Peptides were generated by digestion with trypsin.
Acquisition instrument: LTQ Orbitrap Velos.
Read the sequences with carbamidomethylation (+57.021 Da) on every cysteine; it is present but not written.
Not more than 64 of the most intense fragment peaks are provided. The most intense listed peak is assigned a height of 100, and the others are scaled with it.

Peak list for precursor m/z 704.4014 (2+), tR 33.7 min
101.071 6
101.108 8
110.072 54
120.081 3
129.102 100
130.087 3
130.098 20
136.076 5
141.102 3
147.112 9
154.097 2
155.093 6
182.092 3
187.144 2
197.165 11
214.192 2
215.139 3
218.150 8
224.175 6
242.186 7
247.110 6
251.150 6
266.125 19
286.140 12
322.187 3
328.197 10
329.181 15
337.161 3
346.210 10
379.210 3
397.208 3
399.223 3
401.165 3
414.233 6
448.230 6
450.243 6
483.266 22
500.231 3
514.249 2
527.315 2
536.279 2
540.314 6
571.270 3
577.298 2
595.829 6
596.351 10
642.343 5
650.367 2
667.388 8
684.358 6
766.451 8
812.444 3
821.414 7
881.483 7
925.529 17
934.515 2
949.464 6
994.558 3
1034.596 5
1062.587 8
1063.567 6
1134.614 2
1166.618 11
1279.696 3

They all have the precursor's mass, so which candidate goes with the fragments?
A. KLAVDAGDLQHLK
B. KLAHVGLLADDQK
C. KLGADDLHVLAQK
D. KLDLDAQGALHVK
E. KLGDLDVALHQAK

Answer: E (KLGDLDVALHQAK).

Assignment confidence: confident, 99%
Interpreted peaks:
147.112 y1
218.150 y2
346.210 y3
483.266 y4
596.351 y5
667.388 y6
766.451 y7
881.483 y8
994.558 y9
1166.618 y11
1279.696 y12
242.186 b2
414.233 b4
527.315 b5
642.343 b6
812.444 b8
925.529 b9
1062.587 b10
595.829 b11^2
129.102 y1-H2O
130.087 y1-NH3
328.197 y3-H2O
329.181 y3-NH3
650.367 y6-NH3
224.175 b2-H2O
397.208 b4-NH3
101.108 a1
214.192 a2
1034.596 a10
251.150 int(LH)
266.125 int(HQ)
286.140 int(LGD)
322.187 int(ALH)
337.161 int(HQA)
379.210 int(LHQ)
399.223 int(LGDL)
401.165 int(GDLD)
450.243 int(ALHQ)
101.071 Imm-Q
110.072 Imm-H